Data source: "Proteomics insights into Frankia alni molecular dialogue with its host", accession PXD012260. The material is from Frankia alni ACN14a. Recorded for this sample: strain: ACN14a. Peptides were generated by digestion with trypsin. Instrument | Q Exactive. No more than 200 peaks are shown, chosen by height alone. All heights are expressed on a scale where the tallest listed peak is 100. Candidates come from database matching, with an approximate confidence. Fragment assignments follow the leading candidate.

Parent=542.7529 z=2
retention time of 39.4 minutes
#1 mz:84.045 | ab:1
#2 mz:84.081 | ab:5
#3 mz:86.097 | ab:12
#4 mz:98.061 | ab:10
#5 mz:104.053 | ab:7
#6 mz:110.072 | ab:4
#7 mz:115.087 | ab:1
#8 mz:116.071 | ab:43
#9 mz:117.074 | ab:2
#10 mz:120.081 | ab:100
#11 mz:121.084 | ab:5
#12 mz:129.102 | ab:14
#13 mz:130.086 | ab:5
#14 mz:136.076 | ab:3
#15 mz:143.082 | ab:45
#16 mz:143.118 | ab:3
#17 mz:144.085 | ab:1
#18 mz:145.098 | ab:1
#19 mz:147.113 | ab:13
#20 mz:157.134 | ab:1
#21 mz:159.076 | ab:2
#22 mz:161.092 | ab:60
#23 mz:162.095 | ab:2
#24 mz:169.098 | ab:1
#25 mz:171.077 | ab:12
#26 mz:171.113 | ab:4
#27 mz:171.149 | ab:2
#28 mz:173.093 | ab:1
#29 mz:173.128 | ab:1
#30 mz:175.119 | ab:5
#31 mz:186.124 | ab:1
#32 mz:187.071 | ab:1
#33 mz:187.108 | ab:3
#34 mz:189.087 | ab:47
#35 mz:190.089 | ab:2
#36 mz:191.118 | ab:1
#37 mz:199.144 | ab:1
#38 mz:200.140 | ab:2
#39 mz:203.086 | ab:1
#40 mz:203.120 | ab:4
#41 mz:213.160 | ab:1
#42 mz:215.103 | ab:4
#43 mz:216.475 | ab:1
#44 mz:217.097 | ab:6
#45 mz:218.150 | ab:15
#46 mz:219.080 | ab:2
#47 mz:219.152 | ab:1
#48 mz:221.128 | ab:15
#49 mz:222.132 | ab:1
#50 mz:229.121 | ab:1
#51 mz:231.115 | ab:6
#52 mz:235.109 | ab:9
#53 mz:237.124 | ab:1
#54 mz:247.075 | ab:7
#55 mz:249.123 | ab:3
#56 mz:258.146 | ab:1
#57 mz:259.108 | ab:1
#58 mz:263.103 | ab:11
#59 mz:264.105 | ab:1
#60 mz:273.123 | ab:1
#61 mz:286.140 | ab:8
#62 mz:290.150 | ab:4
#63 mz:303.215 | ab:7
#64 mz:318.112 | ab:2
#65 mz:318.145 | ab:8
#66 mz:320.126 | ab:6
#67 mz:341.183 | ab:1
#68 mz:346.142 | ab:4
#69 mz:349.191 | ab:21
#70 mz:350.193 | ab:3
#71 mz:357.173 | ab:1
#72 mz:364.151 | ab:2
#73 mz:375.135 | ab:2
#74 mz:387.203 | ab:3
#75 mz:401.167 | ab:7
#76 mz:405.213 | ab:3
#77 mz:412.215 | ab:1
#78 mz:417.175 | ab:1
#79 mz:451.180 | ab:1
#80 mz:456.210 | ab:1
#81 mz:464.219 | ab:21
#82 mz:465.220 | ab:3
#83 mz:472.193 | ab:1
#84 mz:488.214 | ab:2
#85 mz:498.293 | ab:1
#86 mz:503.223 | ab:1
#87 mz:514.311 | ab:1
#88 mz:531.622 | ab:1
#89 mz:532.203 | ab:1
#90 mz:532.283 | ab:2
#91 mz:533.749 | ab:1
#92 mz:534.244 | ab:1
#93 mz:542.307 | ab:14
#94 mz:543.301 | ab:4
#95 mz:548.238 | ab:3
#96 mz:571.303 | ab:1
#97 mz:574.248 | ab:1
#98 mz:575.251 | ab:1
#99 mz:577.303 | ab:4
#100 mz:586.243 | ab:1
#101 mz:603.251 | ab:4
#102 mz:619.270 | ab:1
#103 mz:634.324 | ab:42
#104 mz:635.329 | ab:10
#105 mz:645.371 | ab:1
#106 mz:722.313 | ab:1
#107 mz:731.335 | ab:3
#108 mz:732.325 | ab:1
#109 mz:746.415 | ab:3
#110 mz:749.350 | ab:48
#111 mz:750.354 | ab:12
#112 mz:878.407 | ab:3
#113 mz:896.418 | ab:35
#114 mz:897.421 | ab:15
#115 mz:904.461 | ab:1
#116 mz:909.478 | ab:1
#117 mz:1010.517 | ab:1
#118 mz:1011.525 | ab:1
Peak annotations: 147.113 y1 +K, 218.150 y2 +A, 349.191 y3 +M, 464.219 y4 +D, 577.303 y5 +I, 634.324 y6 +G, 749.350 y7 +D, 896.418 y8 +F, 189.087 b2 +ST, 451.180 b4 +FD, 129.102 y1-H2O, 130.086 y1-NH3, 200.140 y2-H2O, 731.335 y7-H2O, 732.325 y7-NH3, 878.407 y8-H2O, 171.077 b2-H2O, 318.145 b3-H2O, 161.092 a2, 533.749 p-H2O^2, 534.244 p-NH3^2, 143.118 GI-CO internal, 171.113 GI internal, 203.086 MA internal, 219.080 DM-CO internal, 221.128 TF-CO internal, 229.121 ID internal, 231.115 TF-H2O internal, 235.109 FD-CO internal, 247.075 DM internal, 249.123 TF internal, 263.103 FD internal, 286.140 DGI internal, 318.112 DMA internal, 320.126 FDG internal, 364.151 TFD internal, 401.167 DGID internal, 84.081 immonium K-NH3, 86.097 immonium L/I, 104.053 immonium M, 120.081 immonium F, 121.084 immonium F+i, 162.095 a2+i, 190.089 b2+i, 219.152 y2+i, 222.132 TF-CO internal+i, 264.105 FD internal+i, 350.193 y3+i, 465.220 y4+i, 635.329 y6+i, 750.354 y7+i, 897.421 y8+i
Possible identities:
* STFDGIDMAK - 99%
Chemical formula: C46H73N11O17S; Theoretical neutral mass: 1083.4907 Da; Mass error: +0.5 ppm; Intensity explained: 73%; Backbone bonds with an ion: 8 of 9; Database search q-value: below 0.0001; Protein match: Dihydrolipoyl dehydrogenase (lpdA, Q0RFF4); Position in protein: 77-86; Taxon: Frankia alni; Observed mass: 1083.491 Da; Order taken from the database: S1-T2
Apparently also in the isolation window: VDMVVATYTINDKR, 3+, precursor 542.28. Ions: 175.119 y1, 215.103 b2, 303.215 y2, 346.142 b3, 532.283 y4, 645.371 y5, 746.415 y6, 909.478 y7